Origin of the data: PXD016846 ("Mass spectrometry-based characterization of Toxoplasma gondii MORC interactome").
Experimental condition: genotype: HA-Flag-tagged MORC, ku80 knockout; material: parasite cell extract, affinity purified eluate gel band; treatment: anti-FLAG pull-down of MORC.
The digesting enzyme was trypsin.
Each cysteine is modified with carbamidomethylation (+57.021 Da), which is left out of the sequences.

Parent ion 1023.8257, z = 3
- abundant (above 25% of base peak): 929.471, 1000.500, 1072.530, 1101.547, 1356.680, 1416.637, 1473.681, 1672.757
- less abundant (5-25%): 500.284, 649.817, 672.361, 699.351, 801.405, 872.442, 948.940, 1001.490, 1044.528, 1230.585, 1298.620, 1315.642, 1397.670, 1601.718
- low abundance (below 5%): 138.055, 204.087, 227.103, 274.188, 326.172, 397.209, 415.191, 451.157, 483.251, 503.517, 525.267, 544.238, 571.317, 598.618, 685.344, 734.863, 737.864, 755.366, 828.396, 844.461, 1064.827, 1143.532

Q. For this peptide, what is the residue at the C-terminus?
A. R, arginine.

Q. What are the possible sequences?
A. REEEKTVEAPEVAQGGEETAGAETAPEVR
Estimated probability: 0.99

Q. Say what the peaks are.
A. PE internal 227.103 | y2 274.188 | PEV internal 326.172 | VEAP internal 397.209 | b3 415.191 | y4-NH3 483.251 | y4 500.284 | PEVAQ internal 525.267 | b4 544.238 | y5 571.317 | b11 2+ 649.817 | y6 672.361 | b12 2+ 699.351 | b13 2+ 734.863 | b6-H2O 755.366 | y7 801.405 | b7 872.442 | y9 929.471 | y10 1000.500 | b8 1001.490 | a9 1044.528 | b9 1072.530 | y11 1101.547 | y12 1230.585 | b11 1298.620 | b12 1397.670 | y14 1416.637 | y15 1473.681 | y16 1601.718 | y17 1672.757

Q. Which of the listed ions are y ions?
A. y2, y4, y5, y6, y7, y9, y10, y11, y12, y14, y15, y16 and y17.